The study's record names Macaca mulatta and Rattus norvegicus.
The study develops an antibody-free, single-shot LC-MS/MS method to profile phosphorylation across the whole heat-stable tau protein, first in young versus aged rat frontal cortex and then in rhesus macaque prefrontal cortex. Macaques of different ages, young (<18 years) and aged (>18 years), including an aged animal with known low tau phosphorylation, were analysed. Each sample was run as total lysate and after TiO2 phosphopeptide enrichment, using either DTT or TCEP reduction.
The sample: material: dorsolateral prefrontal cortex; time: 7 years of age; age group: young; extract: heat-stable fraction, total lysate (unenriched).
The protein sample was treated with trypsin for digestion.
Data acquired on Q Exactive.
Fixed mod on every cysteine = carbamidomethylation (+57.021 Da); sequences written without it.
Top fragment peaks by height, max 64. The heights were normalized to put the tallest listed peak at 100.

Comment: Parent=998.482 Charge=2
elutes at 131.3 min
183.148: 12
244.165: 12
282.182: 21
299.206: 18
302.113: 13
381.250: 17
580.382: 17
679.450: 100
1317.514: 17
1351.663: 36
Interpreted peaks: {"b7": 679.450, "b3-NH3": 282.182, "b3": 299.206, "b6": 580.382, "AVPL internal": 381.250, "y11": 1317.514, "y2-NH3": 302.113}
Likeliest peptide: KAVPLAVPADDGWDNQNW
Reliability: 0.60
Lower-ranked matches: anything else, 0.40